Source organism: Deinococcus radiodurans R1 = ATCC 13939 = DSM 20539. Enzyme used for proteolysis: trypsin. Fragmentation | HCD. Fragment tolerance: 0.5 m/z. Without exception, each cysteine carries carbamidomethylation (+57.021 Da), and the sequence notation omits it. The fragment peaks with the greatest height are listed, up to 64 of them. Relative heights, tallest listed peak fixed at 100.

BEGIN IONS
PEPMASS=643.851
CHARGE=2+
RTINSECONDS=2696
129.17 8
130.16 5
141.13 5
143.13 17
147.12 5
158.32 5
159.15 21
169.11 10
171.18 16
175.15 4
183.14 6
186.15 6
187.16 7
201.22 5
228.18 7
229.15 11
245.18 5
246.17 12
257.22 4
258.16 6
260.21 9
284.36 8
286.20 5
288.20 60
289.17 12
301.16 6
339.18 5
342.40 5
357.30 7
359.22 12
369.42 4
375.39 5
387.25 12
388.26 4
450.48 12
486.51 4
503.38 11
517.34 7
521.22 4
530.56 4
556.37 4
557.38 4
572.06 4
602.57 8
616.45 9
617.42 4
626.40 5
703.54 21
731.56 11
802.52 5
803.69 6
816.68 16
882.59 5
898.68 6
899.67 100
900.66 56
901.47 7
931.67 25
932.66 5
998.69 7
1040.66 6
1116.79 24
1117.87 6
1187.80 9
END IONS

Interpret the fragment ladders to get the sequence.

For precursor m/z 643.851 and charge 2+: neutral mass 1285.687 Da.

With water plus a proton (19.018) as the starting point, the y ladder from the C-terminus reads:
y1 147.12: +128.10 = K/Q
y2 246.17: +99.05 = V
y3 375.39: +129.22 = E
y4 503.38: +127.99 = K/Q
y5 602.57: +99.19 = V
y6 703.54: +100.97 = T
y7 816.68: +113.14 = L/I
y8 931.67: +114.99 = D
y10 1116.79: +185.12 = a gap that could be A + N, or G + K/Q
y11 1187.80: +71.01 = A
Interval from the last y ion to the full peptide (MH+): 98.89 = V

Take a proton (1.007) as the start and read the b series from the N-terminus:
b2 171.18: +170.17 = a gap that could be A + V, or G + L/I
b3 228.18: +57.00 = G

Between the cleavages of b 228.18 and y 931.67, by the precursor mass: 127.85 = K/Q

The peptide matched here is VAGQDLTVQEVK; its mass is calculated as 1285.688 Da. These steps cannot tell L from I or K from Q.

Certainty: high
Assigned peaks: 129.17 is y_1-H2O | 143.13 is a_2 | 147.12 is y_1 | 171.18 is b_2 | 228.18 is b_3 | 246.17 is y_2 | 339.18 is b_4-NH3 | 357.30 is y_3-H2O | 375.39 is y_3 | 486.51 is y_4-NH3 | 503.38 is y_4 | 530.56 is y_9²⁺ | 602.57 is y_5 | 703.54 is y_6 | 816.68 is y_7 | 931.67 is y_8 | 932.66 is y_8 M+1 | 1116.79 is y_10 | 1117.87 is y_10 M+1 | 1187.80 is y_11